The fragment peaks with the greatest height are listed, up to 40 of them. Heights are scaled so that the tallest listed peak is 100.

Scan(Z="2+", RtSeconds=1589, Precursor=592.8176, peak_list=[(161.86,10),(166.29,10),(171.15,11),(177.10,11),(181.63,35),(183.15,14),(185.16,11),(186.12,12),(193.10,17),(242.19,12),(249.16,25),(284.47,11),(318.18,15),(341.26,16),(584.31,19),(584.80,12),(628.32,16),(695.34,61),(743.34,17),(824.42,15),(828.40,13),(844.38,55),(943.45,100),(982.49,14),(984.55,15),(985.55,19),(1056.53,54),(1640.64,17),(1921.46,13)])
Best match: KLVTDYFNGK [99%]
Mods: none
Molecular formula: C55H85N13O16
Theoretical neutral mass: 1183.6237 Da
Mass error: -2.6 ppm
Matched intensity: 46%
Observed mass: 1183.621 Da
Order taken from the database: D5-F7, N8-K10
Ion assignments: 186.12 (y2-H2O); 242.19 (b2); 318.18 (y3); 341.26 (b3); 584.31 (parent-NH3++); 743.34 (y6); 844.38 (y7); 943.45 (y8); 1056.53 (y9)

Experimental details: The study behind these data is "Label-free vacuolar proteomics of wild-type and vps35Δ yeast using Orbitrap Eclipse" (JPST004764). Sample species: Saccharomyces cerevisiae. The sample: strain: BY4741; material: isolated vacuoles; genotype: wild type; time: stationary phase. The proteins underwent trypsin digestion. Fragmentation: HCD; instrument: Orbitrap Eclipse.